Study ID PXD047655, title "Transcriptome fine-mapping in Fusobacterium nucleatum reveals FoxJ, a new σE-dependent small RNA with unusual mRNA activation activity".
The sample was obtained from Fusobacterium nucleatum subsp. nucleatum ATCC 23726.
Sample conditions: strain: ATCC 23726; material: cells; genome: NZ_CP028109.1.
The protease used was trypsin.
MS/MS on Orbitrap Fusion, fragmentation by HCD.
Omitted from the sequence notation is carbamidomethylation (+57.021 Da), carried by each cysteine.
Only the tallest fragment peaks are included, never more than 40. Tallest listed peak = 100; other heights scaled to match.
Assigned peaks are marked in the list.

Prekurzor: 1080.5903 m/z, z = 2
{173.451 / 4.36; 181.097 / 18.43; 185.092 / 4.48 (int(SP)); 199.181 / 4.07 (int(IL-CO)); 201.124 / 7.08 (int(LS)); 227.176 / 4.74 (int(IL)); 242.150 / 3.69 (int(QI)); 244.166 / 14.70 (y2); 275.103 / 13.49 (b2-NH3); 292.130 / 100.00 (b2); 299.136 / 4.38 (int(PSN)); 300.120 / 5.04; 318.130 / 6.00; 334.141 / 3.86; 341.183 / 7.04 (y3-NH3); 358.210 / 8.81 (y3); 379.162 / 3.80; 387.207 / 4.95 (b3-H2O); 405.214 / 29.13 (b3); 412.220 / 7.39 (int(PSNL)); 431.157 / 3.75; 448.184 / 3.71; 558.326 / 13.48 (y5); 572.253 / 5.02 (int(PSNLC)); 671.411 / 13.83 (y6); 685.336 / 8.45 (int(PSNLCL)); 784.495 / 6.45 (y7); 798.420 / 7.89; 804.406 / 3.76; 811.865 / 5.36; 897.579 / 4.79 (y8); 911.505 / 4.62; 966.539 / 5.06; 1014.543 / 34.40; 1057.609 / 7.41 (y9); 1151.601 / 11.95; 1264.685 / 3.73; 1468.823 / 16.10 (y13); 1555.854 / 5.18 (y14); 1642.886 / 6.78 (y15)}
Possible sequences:
* YQILSSPSNLCLILSLNPK (99%)
Elemental formula: C97H162N24O29S
Precursor mass error: +0.0 ppm
Share of listed intensity explained: 71%
Backbone bonds with an ion: 12 of 18
Protein match: ABC transporter, substrate-binding protein, family 5 (dppA, D5RB36)
Neutral mass: 2159.166 Da
Order taken from the database: Y1-Q2, P7-L10, S15-L16, P18-K19